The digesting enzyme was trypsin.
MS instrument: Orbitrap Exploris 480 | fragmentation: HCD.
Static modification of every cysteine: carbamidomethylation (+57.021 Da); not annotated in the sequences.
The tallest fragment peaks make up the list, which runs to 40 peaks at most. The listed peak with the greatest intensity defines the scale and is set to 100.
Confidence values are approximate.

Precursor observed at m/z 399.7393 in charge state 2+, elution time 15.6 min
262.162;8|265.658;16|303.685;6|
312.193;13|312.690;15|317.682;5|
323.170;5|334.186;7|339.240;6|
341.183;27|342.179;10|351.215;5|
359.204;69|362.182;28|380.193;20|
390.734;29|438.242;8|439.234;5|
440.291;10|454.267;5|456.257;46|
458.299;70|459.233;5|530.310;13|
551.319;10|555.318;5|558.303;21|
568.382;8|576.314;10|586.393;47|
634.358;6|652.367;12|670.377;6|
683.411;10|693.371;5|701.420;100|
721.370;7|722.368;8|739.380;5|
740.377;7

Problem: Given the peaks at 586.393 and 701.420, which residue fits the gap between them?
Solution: Here the gap is 115.027, a match for aspartate (D) with its residue mass of 115.027.

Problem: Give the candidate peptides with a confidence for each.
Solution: PDKPITK [high]

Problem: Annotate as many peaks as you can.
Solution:
mz,ion
312.19,internal PIT
317.68,b6-H2O++
323.17,b3-H2O
339.24,internal KPI
341.18,b3
351.22,y6++
390.73,precursor-H2O++
440.29,y4-H2O
454.27,internal DKPI
458.30,y4
551.32,b5
568.38,y5-H2O
586.39,y5
634.36,b6-H2O
652.37,b6
683.41,y6-H2O
701.42,y6

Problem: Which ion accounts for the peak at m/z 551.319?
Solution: Identity of m/z 551.319: b5 - the first 5 residues (PDKPI), charge 1+.

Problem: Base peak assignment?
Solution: m/z 701.420, ion y6, the last 6 residues (DKPITK), charge 1+.

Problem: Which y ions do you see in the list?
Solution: y4, y5 and y6.

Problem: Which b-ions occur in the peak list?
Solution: b3, b5 and b6.